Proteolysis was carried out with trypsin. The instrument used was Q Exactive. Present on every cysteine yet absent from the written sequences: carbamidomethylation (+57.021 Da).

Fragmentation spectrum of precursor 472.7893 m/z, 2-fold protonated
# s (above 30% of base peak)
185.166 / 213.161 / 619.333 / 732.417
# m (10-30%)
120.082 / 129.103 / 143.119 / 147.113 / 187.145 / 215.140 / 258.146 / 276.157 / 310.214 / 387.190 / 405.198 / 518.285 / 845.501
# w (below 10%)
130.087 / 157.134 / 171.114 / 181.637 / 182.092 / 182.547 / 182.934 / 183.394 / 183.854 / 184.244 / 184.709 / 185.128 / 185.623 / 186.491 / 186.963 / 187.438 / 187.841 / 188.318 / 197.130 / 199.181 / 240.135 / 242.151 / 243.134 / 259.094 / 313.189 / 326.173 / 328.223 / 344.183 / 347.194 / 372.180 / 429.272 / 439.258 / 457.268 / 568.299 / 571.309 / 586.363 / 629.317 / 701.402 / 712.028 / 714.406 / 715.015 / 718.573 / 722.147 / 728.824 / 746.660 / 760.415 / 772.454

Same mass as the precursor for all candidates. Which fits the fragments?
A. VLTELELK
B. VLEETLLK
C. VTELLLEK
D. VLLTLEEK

Selected: D, VLLTLEEK. Ion types: b and y; matched: 4 for A, 4 for B, 3 for C and 8 for D.

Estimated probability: 0.99
Interpreted peaks: {"129.103": "y(1)-H2O", "130.087": "y(1)-NH3", "147.113": "y(1)", "185.166": "a(2)", "187.145": "internal-LT-CO", "197.130": "internal-LT-H2O", "213.161": "b(2)", "215.140": "internal-LT", "243.134": "internal-LE", "258.146": "y(2)-H2O", "259.094": "internal-EE", "276.157": "y(2)", "310.214": "internal-LLT-H2O", "326.173": "internal-TLE-H2O", "328.223": "internal-LLT", "344.183": "internal-TLE", "372.180": "internal-LEE", "387.190": "y(3)-H2O", "405.198": "y(3)", "457.268": "internal-LTLE", "518.285": "y(4)", "619.333": "y(5)", "714.406": "y(6)-H2O", "732.417": "y(6)", "845.501": "y(7)"}